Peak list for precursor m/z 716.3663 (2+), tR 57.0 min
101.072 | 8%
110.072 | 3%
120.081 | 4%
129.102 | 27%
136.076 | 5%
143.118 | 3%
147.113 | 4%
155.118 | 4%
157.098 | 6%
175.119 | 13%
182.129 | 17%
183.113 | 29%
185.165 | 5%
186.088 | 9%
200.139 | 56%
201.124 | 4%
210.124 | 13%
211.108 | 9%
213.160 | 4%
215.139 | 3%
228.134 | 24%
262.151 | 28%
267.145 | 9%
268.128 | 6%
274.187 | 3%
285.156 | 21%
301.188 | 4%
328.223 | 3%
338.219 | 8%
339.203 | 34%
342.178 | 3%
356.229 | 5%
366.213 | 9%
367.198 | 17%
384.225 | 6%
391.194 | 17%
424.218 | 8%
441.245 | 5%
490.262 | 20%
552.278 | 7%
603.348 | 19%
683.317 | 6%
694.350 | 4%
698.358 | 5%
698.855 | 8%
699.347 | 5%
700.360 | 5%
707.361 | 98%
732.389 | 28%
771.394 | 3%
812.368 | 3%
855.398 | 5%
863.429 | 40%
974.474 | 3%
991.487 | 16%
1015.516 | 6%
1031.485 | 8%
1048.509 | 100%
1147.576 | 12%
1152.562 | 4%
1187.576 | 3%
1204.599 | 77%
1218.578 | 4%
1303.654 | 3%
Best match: QVGVGQMEIVESR - 0.99
Modified residues: none
Elemental formula: C59H102N18O21S
Theoretical neutral mass: 1430.7188 Da
Mass error: -0.5 ppm
Backbone bonds with an ion: 11 of 12
Measured neutral mass: 1430.718 Da
Stretches of unproven order: Q1-V2
Matched peaks:
y9: 1048.509
p-H2O^2+: 707.361
y11: 1204.599
a2: 200.139
y7: 863.429
y2: 262.151
y6: 732.389
int. VG-CO: 129.102
b2: 228.134
b3: 285.156
y4: 490.262
y5: 603.348
y3: 391.194
b4-NH3: 367.198
y8: 991.487
y1: 175.119
b2-H2O: 210.124
y10: 1147.576
b3-H2O: 267.145
b4-H2O: 366.213
b2-NH3: 211.108
int. GQ: 186.088
a1: 101.072
b5-NH3: 424.218
y9-NH3: 1031.485
b6-NH3: 552.278
b7-NH3: 683.317
b3-NH3: 268.128
int. VG: 157.098
b4: 384.225
b5: 441.245
a4: 356.229
int. IV-CO: 185.165
int. IV: 213.160
b11-H2O: 1152.562
int. GVGQ: 342.178
y11-NH3: 1187.576
b8-NH3: 812.368

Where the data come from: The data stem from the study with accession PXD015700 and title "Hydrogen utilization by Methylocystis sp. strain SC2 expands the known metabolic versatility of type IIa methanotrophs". The biological material was derived from Methylocystis hydrogenophila. Sample conditions: strain: SC2; material: cells. The enzyme used for digestion was trypsin. Instrument: Q Exactive.